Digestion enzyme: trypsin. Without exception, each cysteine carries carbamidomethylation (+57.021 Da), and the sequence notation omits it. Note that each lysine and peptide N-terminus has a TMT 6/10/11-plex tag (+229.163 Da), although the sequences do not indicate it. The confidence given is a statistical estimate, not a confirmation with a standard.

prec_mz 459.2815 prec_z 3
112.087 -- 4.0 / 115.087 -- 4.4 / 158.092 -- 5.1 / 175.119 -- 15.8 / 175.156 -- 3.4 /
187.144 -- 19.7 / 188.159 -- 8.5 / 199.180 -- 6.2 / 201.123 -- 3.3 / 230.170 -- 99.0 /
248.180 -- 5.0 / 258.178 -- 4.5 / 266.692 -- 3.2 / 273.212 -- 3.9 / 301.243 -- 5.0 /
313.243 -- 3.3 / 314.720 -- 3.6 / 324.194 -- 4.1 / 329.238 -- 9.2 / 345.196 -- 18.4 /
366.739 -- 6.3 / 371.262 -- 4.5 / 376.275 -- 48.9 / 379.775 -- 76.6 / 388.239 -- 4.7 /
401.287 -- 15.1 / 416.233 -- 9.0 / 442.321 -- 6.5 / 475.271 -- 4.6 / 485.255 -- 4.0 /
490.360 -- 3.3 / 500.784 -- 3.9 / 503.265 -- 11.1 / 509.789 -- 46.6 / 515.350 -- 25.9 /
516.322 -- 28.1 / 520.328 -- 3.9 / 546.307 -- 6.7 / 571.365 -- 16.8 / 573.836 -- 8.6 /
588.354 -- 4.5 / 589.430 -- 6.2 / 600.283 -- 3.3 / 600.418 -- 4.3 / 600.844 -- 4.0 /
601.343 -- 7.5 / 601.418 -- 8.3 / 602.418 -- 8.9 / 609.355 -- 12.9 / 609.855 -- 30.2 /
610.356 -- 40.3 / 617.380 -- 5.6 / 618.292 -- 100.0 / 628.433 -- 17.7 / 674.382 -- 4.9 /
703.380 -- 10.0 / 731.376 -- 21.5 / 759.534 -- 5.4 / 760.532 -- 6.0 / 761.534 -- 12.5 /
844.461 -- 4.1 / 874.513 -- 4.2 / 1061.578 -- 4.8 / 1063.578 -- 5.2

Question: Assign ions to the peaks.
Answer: 376.28: y1, 266.69: y2^2, 379.78: y4^2, 516.32: y7^2, 345.20: b1, 416.23: b2, 503.27: b3, 618.29: b4, 731.38: b5, 844.46: b6, 500.78: b7^2, 515.35: y2-17, 258.18: y2-17^2, 628.43: y3-17, 314.72: y3-17^2, 371.26: y4-17^2, 485.26: b3-18, 600.28: b4-18, 388.24: a2, 475.27: a3, 703.38: a5, 112.09: immonium R-17, 230.17: whole tag

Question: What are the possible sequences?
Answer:
1) DASDLLRK, 0.99

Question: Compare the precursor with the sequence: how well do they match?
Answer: The theoretical value, m/z 459.2818, yields a relative error of -0.7 ppm.

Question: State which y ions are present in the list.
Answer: y1, y2, y4 and y7.